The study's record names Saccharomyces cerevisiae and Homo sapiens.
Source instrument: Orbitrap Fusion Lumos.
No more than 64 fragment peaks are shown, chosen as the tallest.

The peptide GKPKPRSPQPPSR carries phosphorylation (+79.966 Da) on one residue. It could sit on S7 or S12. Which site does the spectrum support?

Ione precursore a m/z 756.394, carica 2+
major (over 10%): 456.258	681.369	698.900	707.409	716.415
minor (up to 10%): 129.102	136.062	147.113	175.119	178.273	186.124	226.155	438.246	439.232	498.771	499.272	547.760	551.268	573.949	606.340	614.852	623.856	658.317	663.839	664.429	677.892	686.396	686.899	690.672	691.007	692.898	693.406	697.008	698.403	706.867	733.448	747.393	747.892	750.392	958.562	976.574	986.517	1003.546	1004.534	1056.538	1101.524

Agreement with y_4 at 456.258, y_6 at 681.369 and b_9 at 1056.538 is found for S7 but not for S12. The modified site is S7, giving GKPKPRS[Phospho]PQPPSR.

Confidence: secure, 99%
Annotated peaks:
y_1	175.119
b_2	186.124
KP internal	226.155
y_4-H2O	438.246
y_4-NH3	439.232
y_4	456.258
y_9(2+)	551.268
y_11-H3PO4(2+)	614.852
y_11(2+)	663.839
b_6	664.429
y_6	681.369
p-H3PO4(2+)	707.409
b_7-H3PO4	733.448
p-H2O(2+)	747.393
p-NH3(2+)	747.892
y_7-H3PO4	750.392
b_9-H3PO4	958.562
y_9-H3PO4	1003.546
y_9-H3PO4 iso1	1004.534
b_9	1056.538
y_9	1101.524